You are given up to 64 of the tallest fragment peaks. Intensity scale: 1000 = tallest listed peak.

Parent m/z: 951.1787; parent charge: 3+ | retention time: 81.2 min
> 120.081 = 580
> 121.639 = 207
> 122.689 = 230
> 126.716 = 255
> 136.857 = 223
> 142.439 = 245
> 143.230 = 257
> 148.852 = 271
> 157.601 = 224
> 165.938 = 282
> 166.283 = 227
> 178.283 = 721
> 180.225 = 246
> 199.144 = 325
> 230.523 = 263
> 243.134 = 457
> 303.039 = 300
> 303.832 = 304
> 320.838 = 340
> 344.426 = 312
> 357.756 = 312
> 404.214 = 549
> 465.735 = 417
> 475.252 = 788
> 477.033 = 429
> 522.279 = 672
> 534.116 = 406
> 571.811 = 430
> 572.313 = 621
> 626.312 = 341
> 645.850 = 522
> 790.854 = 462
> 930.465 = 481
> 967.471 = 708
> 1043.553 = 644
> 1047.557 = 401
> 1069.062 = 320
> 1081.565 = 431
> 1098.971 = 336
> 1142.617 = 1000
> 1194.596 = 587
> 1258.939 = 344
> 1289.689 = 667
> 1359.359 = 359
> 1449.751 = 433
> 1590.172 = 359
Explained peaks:
ion	m/z
b10	1142.617
y4	475.252
y8	967.471
b9^2	522.279
b11	1289.689
b9	1043.553
b5	572.313
y10	1194.596
immonium F	120.081
y3	404.214
b8	930.465
EL internal	243.134
y13	1449.751
y19-17^2	1081.565
b10^2	571.811
b8^2	465.735
Candidates, best first: {"TRVTNTEQLVFIAALNISYELAQEK": "very likely, 90%"}
Modifications: none
Chemical formula: C127H207N33O41
Theoretical neutral mass: 2850.5127 Da
Error: +0.5 ppm
Explained intensity: 49%
Backbone bonds with an ion: 10 of 24
Protein match: Cell division protein ZapA (zapA, P0ADS4)
Protein positions: 45-69
Observed mass: 2850.514 Da

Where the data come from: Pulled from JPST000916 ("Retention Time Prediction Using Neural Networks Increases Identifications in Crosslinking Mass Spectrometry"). The sample was taken from Escherichia coli. E. coli K-12 lysate SEC-fractionated, crosslinked with DSS, pooled, reduced/alkylated, LysC/trypsin digested, SCX and hSAX fractionated; nano-RP C18 50 cm LC, Q Exactive HF (or Fusion Lumos), top10 stepped-HCD, precursors z=3-6. Sample details: material: Fanconi anaemia monoubiquitin ligase complex; extract: SCX fractionation; fraction: SCX 25 to 28. The proteins had been digested by trypsin.